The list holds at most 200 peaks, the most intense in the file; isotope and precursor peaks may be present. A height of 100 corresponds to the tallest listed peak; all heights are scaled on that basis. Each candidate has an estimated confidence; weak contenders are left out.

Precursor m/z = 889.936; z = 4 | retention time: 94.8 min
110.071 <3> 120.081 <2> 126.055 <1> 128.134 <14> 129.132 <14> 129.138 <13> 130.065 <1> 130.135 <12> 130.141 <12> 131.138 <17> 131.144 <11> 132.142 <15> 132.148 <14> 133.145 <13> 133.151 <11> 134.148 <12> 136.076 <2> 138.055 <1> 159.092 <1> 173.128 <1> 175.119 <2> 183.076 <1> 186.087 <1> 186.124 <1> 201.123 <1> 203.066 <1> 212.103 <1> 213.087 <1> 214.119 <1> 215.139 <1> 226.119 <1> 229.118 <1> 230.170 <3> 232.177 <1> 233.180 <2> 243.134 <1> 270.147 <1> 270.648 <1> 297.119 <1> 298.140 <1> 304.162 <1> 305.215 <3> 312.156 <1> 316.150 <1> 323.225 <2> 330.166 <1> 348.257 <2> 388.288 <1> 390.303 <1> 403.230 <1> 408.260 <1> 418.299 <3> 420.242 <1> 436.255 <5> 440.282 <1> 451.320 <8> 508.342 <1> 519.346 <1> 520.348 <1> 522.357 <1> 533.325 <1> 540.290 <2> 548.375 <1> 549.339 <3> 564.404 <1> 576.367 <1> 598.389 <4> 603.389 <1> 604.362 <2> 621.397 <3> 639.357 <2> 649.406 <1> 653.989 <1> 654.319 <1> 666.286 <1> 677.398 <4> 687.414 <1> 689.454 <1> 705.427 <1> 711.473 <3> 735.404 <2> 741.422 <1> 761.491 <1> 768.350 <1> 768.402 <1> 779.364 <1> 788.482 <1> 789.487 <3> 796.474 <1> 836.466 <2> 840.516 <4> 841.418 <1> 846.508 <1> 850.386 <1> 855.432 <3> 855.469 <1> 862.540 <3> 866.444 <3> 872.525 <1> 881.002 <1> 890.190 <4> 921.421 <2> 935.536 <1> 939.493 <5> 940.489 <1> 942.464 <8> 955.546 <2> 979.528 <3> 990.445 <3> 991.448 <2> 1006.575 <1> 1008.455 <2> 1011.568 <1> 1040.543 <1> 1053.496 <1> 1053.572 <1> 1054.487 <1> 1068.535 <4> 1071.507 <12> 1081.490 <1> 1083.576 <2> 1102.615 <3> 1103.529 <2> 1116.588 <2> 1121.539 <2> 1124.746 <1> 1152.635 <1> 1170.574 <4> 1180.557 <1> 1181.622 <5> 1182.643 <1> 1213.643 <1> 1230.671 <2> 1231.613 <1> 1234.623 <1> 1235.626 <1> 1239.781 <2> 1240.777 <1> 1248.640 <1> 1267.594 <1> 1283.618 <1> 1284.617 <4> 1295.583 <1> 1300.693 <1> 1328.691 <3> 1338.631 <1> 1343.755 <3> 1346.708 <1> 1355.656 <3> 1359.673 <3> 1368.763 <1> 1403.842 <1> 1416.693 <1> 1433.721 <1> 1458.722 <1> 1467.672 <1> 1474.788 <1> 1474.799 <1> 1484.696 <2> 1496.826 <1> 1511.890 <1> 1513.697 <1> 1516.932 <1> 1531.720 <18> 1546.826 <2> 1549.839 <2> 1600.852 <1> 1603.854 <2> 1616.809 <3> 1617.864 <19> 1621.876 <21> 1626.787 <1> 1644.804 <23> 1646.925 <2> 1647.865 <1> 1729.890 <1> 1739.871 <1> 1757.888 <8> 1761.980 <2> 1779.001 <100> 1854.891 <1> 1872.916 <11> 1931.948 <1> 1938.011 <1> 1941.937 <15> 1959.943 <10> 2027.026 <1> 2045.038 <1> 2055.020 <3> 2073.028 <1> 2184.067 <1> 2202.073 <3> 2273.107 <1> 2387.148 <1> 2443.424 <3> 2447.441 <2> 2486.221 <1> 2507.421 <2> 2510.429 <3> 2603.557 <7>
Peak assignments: 175.119 (y1) | 304.162 (y2) | 403.230 (y3) | 540.290 (y4) | 639.357 (y5) | 768.402 (y6) | 855.432 (y7) | 942.464 (y8) | 1071.507 (y9) | 1170.574 (y10) | 1284.617 (y11) | 1355.656 (y12) | 1484.696 (y13) | 420.242 (b1) | 533.325 (b2) | 604.362 (b3) | 735.404 (b4) | 866.444 (b5) | 979.528 (b6) | 1116.588 (b7) | 1231.613 (b8) | 1359.673 (b9) | 1416.693 (b10) | 1531.720 (b11) | 1644.804 (b12) | 1757.888 (b13) | 1872.916 (b14) | 1959.943 (b15) | 2073.028 (b16) | 2202.073 (b17) | 2273.107 (b18) | 2387.148 (b19) | 2486.221 (b20) | 1053.496 (y9-H2O) | 1267.594 (y11-NH3) | 1338.631 (y12-NH3) | 1467.672 (y13-NH3) | 1513.697 (b11-H2O) | 1626.787 (b12-H2O) | 1739.871 (b13-H2O) | 1854.891 (b14-H2O) | 1941.937 (b15-H2O) | 2055.020 (b16-H2O) | 2184.067 (b17-H2O) | 576.367 (a3) | 1616.809 (a12) | 1729.890 (a13) | 1931.948 (a15) | 2045.038 (a16) | 298.140 (int. IDS-H2O) | 312.156 (int. SIE-H2O) | 316.150 (int. IDS) | 330.166 (int. SIE) | 110.071 (imm. H) | 305.215 (intact tag) | 128.134 (reporter) | 129.132 (reporter) | 129.138 (reporter) | 130.135 (reporter) | 130.141 (reporter) | 131.138 (reporter) | 131.144 (reporter) | 132.142 (reporter) | 132.148 (reporter) | 133.145 (reporter) | 133.151 (reporter) | 134.148 (reporter)
Likeliest peptide: [TMTpro]-DLAMMIHDQGDLIDSIEANVESSEVHVER [almost certain, 99%]
Modifications: a TMTpro tag on the N-terminus
Backbone bonds with an ion: 28 of 28
Protein's organism: Rattus norvegicus

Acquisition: Biological source: Rattus norvegicus. Sample conditions: material: hippocampus; time: aged (70 weeks old at start); tmt mix: ethanol gavage and water gavage rats; fraction: 14. Proteins were subjected to digestion with trypsin. The peptides were measured on Q Exactive HF.